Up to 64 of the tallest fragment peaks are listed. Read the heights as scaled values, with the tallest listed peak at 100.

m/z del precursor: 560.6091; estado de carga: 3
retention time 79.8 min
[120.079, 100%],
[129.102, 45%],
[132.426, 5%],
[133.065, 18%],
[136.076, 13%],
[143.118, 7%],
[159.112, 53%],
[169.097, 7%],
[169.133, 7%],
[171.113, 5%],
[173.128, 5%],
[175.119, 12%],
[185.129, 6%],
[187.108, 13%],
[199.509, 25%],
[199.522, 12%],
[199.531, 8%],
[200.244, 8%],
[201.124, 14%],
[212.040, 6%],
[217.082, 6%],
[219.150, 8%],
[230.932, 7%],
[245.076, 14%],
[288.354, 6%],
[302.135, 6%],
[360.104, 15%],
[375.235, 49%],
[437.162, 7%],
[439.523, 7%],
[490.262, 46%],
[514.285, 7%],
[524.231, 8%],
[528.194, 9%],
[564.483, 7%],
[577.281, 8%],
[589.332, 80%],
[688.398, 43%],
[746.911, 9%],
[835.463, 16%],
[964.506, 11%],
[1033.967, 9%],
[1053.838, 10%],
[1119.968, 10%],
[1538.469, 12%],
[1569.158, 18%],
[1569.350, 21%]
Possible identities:
  SVDEDVAEFVVDSLR: firm
Mods: none
Calculated mass: 1678.8050 Da
Intensity explained: 63%
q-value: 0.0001
Protein match: Putative brefeldin A-inhibited guanine nucleotide-exchange protein (A0A3Q0KMF2)
Residues: 1343-1357
Taxon: Schistosoma mansoni
Peak identities: 120.079 [imm. F], 589.332 [y5+], 159.112 [a2+], 375.235 [y3+], 490.262 [y4+], 688.398 [y6+], 835.463 [y7+], 360.104 [internal DED], 245.076 [internal DE], 201.124 [internal SL], 187.108 [b2+], 175.119 [y1+], 964.506 [y8+], 528.194 [b5-H2O+], 169.097 [b2-H2O+], 143.118 [internal VA-CO], 302.135 [b3+], 217.082 [internal DE-CO], 173.128 [internal SL-CO], 171.113 [internal VA]

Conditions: The biological material was derived from Schistosoma mansoni. Experimental condition: material: esophageal fragment; time: adult, 45 days after mouse infection. Digestion: trypsin.